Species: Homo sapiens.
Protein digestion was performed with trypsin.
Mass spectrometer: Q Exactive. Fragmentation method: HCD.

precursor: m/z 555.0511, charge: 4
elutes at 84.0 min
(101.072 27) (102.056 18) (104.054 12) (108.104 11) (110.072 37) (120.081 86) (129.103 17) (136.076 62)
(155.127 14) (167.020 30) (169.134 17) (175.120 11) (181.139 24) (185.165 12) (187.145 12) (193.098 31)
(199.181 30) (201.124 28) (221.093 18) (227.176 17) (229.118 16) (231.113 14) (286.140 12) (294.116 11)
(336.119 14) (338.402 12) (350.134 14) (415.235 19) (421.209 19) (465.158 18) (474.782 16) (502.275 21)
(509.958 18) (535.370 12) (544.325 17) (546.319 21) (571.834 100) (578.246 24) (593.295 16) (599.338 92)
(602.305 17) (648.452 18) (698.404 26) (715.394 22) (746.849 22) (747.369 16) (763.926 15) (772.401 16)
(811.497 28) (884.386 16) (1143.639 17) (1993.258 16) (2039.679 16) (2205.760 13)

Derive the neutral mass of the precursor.
2216.175 Da, found by subtracting 1.00728 from the m/z and multiplying the difference by 4.

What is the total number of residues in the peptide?
Number of residues: 20.

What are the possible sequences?
- LDGYELPSSLPPHLVPPSHR(+6.02) | 0.99

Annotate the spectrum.
ion	m/z
E immonium	102.056
H immonium	110.072
Y immonium	136.076
y1	181.139
internal GY-CO	193.098
a2	201.124
internal GY	221.093
b2	229.118
b3	286.140
internal DGY	336.119
internal GYE	350.134
y8^2	474.782
y4	502.275
internal PPHLV	544.325
y10^2	571.834
b5	578.246
y5	599.338
y6	698.404
y13^2	715.394
y14^2	763.926
y7	811.497

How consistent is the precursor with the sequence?
The theoretical m/z is 555.0494, which gives an error of +3.0 ppm.

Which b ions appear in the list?
b2, b3 and b5.

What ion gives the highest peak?
m/z 571.834 is y10^2: the last 10 residues (PPHLVPPSHR), charge 2+.